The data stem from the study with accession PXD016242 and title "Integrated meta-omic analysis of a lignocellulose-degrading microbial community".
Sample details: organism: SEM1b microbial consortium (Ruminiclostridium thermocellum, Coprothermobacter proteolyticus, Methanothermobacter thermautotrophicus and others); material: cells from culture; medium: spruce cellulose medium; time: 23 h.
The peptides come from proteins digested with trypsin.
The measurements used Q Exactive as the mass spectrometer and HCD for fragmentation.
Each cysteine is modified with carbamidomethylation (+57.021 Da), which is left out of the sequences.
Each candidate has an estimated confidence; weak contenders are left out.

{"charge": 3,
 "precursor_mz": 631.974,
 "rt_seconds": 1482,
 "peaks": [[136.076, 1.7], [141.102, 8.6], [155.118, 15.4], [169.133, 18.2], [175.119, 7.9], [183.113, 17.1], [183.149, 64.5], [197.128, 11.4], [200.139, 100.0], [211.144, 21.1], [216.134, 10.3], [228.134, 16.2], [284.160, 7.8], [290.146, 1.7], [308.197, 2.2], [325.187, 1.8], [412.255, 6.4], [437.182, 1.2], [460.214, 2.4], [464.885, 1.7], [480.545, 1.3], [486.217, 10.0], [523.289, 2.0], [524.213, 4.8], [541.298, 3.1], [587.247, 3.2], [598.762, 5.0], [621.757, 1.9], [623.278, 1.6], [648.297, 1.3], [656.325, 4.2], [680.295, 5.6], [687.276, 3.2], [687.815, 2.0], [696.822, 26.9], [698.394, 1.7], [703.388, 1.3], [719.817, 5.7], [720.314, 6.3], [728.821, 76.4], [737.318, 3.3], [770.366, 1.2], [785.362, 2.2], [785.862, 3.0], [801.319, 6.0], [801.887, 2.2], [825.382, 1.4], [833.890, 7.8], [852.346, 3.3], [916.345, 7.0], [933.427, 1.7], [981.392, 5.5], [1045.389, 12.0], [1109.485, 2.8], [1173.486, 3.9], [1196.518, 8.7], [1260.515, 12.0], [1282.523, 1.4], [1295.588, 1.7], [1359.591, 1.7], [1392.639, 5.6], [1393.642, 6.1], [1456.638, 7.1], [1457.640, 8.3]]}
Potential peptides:
* NIPIPVSKEDNYSM[Oxidation]DR (prob. 0.99)
Matched intensity: 88% | Cleavages seen: 14 of 15 | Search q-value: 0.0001 | From protein: Argininosuccinate synthase (argG, A3DBU1) | Species: Acetivibrio thermocellus | Residues the ladder does not order: N1-I2
Fragment matches: a2 200.139, y12 2+ 728.821, internal IP-CO 183.149, y12-CH4SO 2+ 696.822, internal IP 211.144, internal PV-CO 169.133, b2 228.134, y10 1260.515, y8 1045.389, internal PV 197.128, internal SK 216.134, y10-CH4SO 1196.518, y12 isotope 1457.640, y1 175.119, internal PVS 284.160, y14 2+ 833.890, y12 1456.638, y7 916.345, internal PVSK 412.255, y12-NH3 2+ 720.314, y12-CH4SO isotope 1393.642, y6 801.319, y12-H2O 2+ 719.817, y12-CH4SO 1392.639, y11 2+ 680.295, y8-CH4SO 981.392, y4 524.213, internal PVSKED 656.325, y9 1173.486, y6-CH4SO 737.318, y7-CH4SO 852.346, y5 687.276, y9 2+ 587.247, internal PVSKE 541.298, y13 2+ isotope 785.862, y9-CH4SO 1109.485, y4-CH4SO 460.214, internal PIP 308.197, y14-CH4SO 2+ 801.887, y13 2+ 785.362, y10-H2O 2+ 621.757, b3 325.187, y2 290.146, y11 1359.591, imm(Y) 136.076, y11-CH4SO 1295.588, y5-CH4SO 623.278, y14-NH3 2+ 825.382, y11-CH4SO 2+ 648.297, y3 437.182